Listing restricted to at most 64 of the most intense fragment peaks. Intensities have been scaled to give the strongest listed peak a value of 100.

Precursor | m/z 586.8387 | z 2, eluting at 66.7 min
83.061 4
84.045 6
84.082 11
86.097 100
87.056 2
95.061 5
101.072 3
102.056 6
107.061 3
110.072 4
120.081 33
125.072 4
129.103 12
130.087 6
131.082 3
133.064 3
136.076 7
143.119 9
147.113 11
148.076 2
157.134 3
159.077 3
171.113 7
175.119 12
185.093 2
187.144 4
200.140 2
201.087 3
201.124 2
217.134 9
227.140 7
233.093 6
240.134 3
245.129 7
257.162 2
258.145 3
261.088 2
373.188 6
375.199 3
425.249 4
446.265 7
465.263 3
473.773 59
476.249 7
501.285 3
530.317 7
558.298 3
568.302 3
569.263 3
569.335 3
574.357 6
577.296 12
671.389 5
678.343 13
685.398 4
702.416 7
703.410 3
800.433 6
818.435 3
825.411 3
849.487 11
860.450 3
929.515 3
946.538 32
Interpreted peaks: 147.113 -> y1 +K, 446.265 -> y4 +GLE, 574.357 -> y5 +K, 702.416 -> y6 +Q, 849.487 -> y7 +F, 425.249 -> y7 2+, 946.538 -> y8 +P, 473.773 -> y8 2+, 530.317 -> y9 2+ +L, 227.140 -> b2 +(+42.01)-AL, 129.103 -> y1-H2O, 130.087 -> y1-NH3, 258.145 -> y2-H2O, 929.515 -> y8-NH3, 465.263 -> y8-NH3 2+, 143.119 -> internal GL-CO, 171.113 -> internal GL, 217.134 -> internal PF-CO, 245.129 -> internal PF, 257.162 -> internal QK, 373.188 -> internal PFQ, 501.285 -> internal PFQK, 671.389 -> internal PFQKGL, 84.045 -> imm(E-H2O), 84.082 -> imm(K-NH3), 86.097 -> imm(L/I), 101.072 -> imm(Q), 102.056 -> imm(E), 120.081 -> imm(F)
Shortlist:
1) (+42.01)-ALPFQKGLEK [0.99]
Modifications: acetylation on the N-terminus | Chemical formula: C55H89N13O15 | Calculated monoisotopic mass: 1171.6601 Da | Mass error: +2.3 ppm | Matched intensity: 72% | Cleavages seen: 7 of 9 | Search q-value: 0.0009 | Protein match: Tropomodulin-2 (Tmod2, Q9JKK7) | Species: Mus musculus | Neutral mass: 1171.663 Da | Residues whose order the peaks leave open: G7-E9

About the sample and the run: Species listed for the study: Homo sapiens and Mus musculus. Sample conditions: material: cortex; genotype: wild type; treatment: immunoprecipitation with anti-CUL3; time: adult; extract: immunoprecipitate. For digestion, trypsin was used. Spectra were recorded on Q Exactive using HCD fragmentation.